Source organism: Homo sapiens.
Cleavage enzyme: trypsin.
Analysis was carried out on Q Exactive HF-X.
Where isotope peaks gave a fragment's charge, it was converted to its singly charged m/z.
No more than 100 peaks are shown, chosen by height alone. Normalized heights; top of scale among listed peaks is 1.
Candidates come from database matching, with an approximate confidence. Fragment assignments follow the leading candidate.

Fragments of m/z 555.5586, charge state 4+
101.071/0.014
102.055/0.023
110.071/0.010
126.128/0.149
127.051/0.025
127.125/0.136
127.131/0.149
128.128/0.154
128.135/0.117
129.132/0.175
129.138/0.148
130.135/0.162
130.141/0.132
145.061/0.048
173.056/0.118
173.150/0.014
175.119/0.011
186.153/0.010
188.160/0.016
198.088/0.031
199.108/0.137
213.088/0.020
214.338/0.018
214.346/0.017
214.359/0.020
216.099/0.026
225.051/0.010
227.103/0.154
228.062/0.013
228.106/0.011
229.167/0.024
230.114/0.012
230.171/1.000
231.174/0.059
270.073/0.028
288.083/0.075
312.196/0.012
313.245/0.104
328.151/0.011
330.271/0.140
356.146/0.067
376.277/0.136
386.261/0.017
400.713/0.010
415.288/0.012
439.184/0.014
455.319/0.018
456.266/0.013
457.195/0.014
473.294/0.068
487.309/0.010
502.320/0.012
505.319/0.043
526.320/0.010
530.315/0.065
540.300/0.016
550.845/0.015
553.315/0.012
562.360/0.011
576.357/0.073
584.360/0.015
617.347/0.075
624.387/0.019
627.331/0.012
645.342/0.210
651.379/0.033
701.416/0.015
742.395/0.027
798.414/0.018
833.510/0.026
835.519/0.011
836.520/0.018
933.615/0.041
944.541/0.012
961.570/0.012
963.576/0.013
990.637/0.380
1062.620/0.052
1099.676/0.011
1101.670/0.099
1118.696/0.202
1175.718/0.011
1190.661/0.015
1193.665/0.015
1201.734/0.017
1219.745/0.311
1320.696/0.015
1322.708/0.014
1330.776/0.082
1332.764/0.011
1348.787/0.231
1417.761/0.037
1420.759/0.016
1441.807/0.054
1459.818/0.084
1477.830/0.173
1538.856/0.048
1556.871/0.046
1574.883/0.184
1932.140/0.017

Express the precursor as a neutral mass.
The value is 2218.205 Da, the product of (m/z − 1.00728) and 4.

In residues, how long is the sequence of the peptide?
The peptide has 14 residues.

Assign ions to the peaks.
* 230.171 = tag ion
* 990.637 = y5
* 1219.745 = y7
* 1348.787 = y8
* 645.342 = b4
* 1118.696 = y6
* 1574.883 = y10
* 129.132 = tag reporter
* 1477.830 = y9
* 130.135 = tag reporter
* 128.128 = tag reporter
* 227.103 = int(PE)
* 126.128 = tag reporter
* 127.131 = tag reporter
* 129.138 = tag reporter
* 199.108 = int(PE-CO)
* 376.277 = y1
* 127.125 = tag reporter
* 130.141 = tag reporter
* 173.056 = b2
* 128.135 = tag reporter
* 1101.670 = y6-NH3
* 1459.818 = y9-H2O
* 1330.776 = y8-H2O
* 288.083 = b3
* 617.347 = a4
* 576.357 = y3
* 473.294 = int(DK(+229.16))
* 356.146 = int(PEE)
* 530.315 = int(GDK(+229.16))
* 231.174 = tag ion M+1
* 145.061 = a2
* 1556.871 = y10-H2O
* 505.319 = y2
* 933.615 = y4
* 270.073 = b3-H2O
* 742.395 = b5
* 102.055 = imm E
* 455.319 = int(K(+229.16)P)
* 1201.734 = y7-H2O
* 1932.140 = y11
* 584.360 = int(K(+229.16)PE)
* 550.845 = y6-H2O²⁺
* 457.195 = int(PEET)
* 101.071 = imm Q
* 415.288 = int(GK(+229.16))
* 230.114 = int(TQ)
* 627.331 = b4-H2O
* 228.106 = int(PE) M+1
* 487.309 = y2-H2O

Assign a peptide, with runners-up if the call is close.
DGDK(+229.16)PEETQGK(+229.16)AEK(+229.16), 99%

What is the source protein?
Neutral alpha-glucosidase AB (GANAB, Q14697), residues 207 to 220.

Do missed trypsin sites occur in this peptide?
1 missed: after K11.